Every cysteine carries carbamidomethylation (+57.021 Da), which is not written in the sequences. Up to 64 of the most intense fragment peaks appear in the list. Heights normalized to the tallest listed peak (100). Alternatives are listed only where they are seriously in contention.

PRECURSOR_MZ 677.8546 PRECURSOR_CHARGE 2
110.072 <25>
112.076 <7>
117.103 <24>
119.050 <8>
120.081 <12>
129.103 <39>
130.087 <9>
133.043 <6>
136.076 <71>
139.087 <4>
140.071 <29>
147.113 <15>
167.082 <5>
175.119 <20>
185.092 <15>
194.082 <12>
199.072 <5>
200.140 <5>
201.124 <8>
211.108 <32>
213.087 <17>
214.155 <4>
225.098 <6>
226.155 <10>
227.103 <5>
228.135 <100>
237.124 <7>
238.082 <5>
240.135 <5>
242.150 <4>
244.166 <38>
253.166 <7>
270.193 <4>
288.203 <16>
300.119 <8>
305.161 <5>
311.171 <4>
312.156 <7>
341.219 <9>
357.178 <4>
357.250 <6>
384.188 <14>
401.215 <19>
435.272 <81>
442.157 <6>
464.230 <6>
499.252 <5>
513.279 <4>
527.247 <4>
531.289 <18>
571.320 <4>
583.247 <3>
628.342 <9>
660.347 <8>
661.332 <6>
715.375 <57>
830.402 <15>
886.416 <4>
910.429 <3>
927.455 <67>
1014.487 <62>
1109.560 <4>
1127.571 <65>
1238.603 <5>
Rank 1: VQISPDSGGLPER, 99%
Elemental formula: C57H95N17O21 | Backbone bonds with an ion: 9 of 12 | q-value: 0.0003 | Stretches of unproven order: V1-Q2, G9-L10, P11-E12
Fragment matches:
110.072 <25> [unassigned]
112.076 <7> [unassigned]
117.103 <24> [unassigned]
119.050 <8> [unassigned]
120.081 <12> [unassigned]
129.103 <39> [unassigned]
130.087 <9> [unassigned]
133.043 <6> [unassigned]
136.076 <71> [unassigned]
139.087 <4> [unassigned]
140.071 <29> [unassigned]
147.113 <15> [unassigned]
167.082 <5> [internal SP-H2O]
175.119 <20> [y1]
185.092 <15> [internal SP]
194.082 <12> [unassigned]
199.072 <5> [unassigned]
200.140 <5> [a2]
201.124 <8> [internal IS]
211.108 <32> [b2-NH3]
213.087 <17> [internal PD]
214.155 <4> [internal QI-CO]
225.098 <6> [unassigned]
226.155 <10> [unassigned]
227.103 <5> [internal PE]
228.135 <100> [b2]
237.124 <7> [unassigned]
238.082 <5> [unassigned]
240.135 <5> [unassigned]
242.150 <4> [internal QI]
244.166 <38> [unassigned]
253.166 <7> [unassigned]
270.193 <4> [unassigned]
288.203 <16> [unassigned]
300.119 <8> [internal SPD]
305.161 <5> [unassigned]
311.171 <4> [unassigned]
312.156 <7> [unassigned]
341.219 <9> [b3]
357.178 <4> [unassigned]
357.250 <6> [unassigned]
384.188 <14> [y3-NH3]
401.215 <19> [y3]
435.272 <81> [unassigned]
442.157 <6> [unassigned]
464.230 <6> [y9^2]
499.252 <5> [unassigned]
513.279 <4> [unassigned]
527.247 <4> [internal PDSGGL]
531.289 <18> [unassigned]
571.320 <4> [y5]
583.247 <3> [unassigned]
628.342 <9> [y6]
660.347 <8> [unassigned]
661.332 <6> [unassigned]
715.375 <57> [y7]
830.402 <15> [y8]
886.416 <4> [unassigned]
910.429 <3> [y9-NH3]
927.455 <67> [y9]
1014.487 <62> [y10]
1109.560 <4> [y11-H2O]
1127.571 <65> [y11]
1238.603 <5> [y12-NH3]

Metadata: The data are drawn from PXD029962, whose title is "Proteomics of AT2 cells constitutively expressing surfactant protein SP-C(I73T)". The sample was taken from Mus musculus. Experimental condition: strain: C57BL/6J; material: isolated lung alveolar type 2 cells; genotype: wild type (WT/CreERT). Digestion of the proteins employed trypsin. Peptides were fragmented with HCD and the spectra were recorded on Q Exactive HF.